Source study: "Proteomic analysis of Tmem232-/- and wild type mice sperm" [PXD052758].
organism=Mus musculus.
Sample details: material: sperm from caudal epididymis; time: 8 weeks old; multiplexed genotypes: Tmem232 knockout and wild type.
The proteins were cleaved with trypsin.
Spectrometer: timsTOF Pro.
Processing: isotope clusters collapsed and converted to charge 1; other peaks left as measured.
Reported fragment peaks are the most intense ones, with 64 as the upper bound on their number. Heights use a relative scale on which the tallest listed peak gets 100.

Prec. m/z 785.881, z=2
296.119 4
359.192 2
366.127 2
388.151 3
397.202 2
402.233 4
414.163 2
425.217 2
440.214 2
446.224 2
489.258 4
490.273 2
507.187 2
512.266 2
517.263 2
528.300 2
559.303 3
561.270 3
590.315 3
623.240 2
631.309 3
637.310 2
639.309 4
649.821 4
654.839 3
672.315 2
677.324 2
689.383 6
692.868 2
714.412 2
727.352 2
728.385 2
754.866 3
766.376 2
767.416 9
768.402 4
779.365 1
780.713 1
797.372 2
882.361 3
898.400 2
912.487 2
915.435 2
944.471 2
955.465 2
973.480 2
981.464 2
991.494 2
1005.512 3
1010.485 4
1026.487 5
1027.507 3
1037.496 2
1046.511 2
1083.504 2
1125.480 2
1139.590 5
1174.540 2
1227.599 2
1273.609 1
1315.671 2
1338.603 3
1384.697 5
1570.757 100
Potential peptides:
1. ADASSLTVDVTSPASK with a sodium ion in place of a proton (+21.982 Da); the site is not settled (prob. 0.40)
2. something else (prob. 0.60)
Assigned peaks: y4 = 402.233, b5-H2O = 414.163, y5 = 489.258, y6 = 590.315, y7 = 689.383, b8-H2O = 727.352, b10 = 981.464, y11 = 1139.590, y14 = 1384.697, precursor = 1570.757